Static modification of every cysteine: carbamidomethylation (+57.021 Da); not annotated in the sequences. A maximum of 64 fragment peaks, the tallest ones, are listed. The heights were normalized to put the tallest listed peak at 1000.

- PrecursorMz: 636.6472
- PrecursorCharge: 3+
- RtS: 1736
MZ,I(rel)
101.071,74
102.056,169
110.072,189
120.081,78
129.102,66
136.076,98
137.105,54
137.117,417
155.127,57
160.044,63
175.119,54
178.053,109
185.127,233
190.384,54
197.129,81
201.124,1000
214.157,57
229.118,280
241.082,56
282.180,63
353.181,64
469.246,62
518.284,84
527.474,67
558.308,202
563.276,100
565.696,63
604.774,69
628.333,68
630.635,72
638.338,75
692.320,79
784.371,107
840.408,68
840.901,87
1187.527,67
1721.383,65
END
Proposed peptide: DIIDK[Label:13C(6)15N(2)]QHTEQEASYGR[Label:13C(6)15N(4)], probability 80%
Peak assignments:
ion	m/z
immonium Q	101.071
immonium E	102.056
immonium H	110.072
immonium Y	136.076
y1+	185.127
a2+	201.124
b2+	229.118
y5+	563.276
parent-H2O+++	630.635
y6+	692.320
y14++	840.408
y10+	1187.527

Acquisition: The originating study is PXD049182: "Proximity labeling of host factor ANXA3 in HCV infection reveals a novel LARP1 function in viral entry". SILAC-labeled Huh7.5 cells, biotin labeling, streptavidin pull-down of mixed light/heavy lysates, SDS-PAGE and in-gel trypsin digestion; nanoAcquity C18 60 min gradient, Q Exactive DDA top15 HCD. Sample details: organism: Homo sapiens; hepatitis C virus; strain: Huh7.5; material: cell lysate streptavidin pull-down; extract: biotinylated proteins, streptavidin enrichment, in-gel trypsin digest. Digestion: trypsin. Recorded with HCD fragmentation (instrument: Q Exactive).